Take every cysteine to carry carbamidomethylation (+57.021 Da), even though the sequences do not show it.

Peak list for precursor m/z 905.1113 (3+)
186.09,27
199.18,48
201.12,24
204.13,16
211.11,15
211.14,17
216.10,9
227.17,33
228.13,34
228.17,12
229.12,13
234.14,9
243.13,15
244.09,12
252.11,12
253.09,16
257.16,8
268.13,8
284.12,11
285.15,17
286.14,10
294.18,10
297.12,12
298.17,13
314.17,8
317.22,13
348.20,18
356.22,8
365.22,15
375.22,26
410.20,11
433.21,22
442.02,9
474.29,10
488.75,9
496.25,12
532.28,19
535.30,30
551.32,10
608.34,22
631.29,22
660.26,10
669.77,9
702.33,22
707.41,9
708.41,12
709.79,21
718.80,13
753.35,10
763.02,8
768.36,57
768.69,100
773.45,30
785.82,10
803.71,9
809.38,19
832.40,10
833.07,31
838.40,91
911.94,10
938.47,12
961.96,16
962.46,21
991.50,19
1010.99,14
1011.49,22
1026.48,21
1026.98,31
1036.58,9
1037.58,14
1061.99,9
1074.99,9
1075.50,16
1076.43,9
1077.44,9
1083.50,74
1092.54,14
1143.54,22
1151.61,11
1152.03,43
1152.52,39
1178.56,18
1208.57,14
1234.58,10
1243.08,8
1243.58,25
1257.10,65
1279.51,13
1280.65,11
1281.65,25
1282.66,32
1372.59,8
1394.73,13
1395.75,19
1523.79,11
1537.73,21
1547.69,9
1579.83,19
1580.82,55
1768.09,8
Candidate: SIPLHNETQRPCTSTPMIDNFVR
Match confidence: 0.99
Mods: only the fixed ones; Molecular formula: C115H185N35O37S2; Theoretical neutral mass: 2712.3112 Da; Mass error: +0.3 ppm; Share of listed intensity explained: 28%; Backbone bonds with an ion: 9 of 22; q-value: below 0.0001; Measured neutral mass: 2712.312 Da; Order taken from the database: S1-I2, T8-S14, P16-D19, N20-R23
Peak identities: 201.12 (b2) | 257.16 (y2-NH3) | 268.13 (internal STP-H2O) | 286.14 (internal STP) | 298.17 (b3) | 348.20 (internal PLH) | 496.25 (y8(2+)) | 535.30 (y4) | 838.40 (y14-H2O(2+)) | 961.96 (y16(2+)) | 962.46 (y16(2+) isotope) | 991.50 (y8) | 1026.48 (y17(2+)) | 1026.98 (y17(2+) isotope) | 1074.99 (y18-NH3(2+)) | 1075.50 (y18-NH3(2+) isotope) | 1083.50 (y18(2+)) | 1092.54 (y9) | 1152.03 (y19(2+)) | 1208.57 (y20(2+)) | 1257.10 (y21(2+))

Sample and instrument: Source species: Sparus aurata. Sample conditions: material: skin mucus; treatment: hypoxia. The enzyme used for digestion was trypsin. Instrument used: Q Exactive.